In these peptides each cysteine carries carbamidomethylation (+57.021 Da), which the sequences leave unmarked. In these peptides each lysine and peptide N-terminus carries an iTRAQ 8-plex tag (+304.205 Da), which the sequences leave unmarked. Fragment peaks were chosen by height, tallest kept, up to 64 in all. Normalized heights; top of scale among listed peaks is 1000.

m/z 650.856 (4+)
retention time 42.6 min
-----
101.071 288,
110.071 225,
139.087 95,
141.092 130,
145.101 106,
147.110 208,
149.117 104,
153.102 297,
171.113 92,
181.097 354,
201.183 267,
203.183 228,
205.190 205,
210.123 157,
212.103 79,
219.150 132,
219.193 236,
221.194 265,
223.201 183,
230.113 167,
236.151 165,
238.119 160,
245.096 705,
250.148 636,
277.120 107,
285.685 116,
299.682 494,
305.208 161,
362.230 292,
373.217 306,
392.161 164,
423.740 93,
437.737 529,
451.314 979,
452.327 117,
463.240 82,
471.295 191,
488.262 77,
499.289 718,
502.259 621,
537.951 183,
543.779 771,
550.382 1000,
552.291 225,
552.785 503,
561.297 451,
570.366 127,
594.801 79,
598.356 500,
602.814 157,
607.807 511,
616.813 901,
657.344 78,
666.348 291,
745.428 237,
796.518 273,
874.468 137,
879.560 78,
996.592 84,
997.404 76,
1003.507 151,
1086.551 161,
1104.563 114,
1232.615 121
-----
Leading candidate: GHVFEETQVAGTPM[Oxidation]FVVK [0.99]
Mods: oxidation on M14; Elemental formula: C104[13C]14H186N28[15N]2O33S; Matched intensity: 71%; Bond coverage: 12 of 17; Stretches of unproven order: A10-M14, F15-V16
Identified fragments: 451.314 is y1, 550.382 is y2, 796.518 is y4, 362.230 is b1, 499.289 is b2, 250.148 is b2(2+), 598.356 is b3, 299.682 is b3(2+), 745.428 is b4, 373.217 is b4(2+), 874.468 is b5, 437.737 is b5(2+), 1003.507 is b6, 502.259 is b6(2+), 1104.563 is b7, 552.785 is b7(2+), 1232.615 is b8, 616.813 is b8(2+), 666.348 is b9(2+), 879.560 is y5-64, 1086.551 is b7-18, 543.779 is b7-18(2+), 607.807 is b8-18(2+), 657.344 is b9-18(2+), 471.295 is a2, 570.366 is a3, 171.113 is int(VA), 212.103 is int(TQ-18), 230.113 is int(TQ), 245.096 is int(PM[Oxidation]), 392.161 is int(PM[Oxidation]F), 101.071 is imm Q, 110.071 is imm H, 305.208 is intact tag

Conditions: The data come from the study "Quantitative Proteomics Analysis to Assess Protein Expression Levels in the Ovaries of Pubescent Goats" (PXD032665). This sample is of Capra hircus origin. The sample: strain: Anhui white goat; material: ovary; itraq mix: prepubertal and pubertal ovaries. Cleaved with trypsin. Spectra from Q Exactive HF.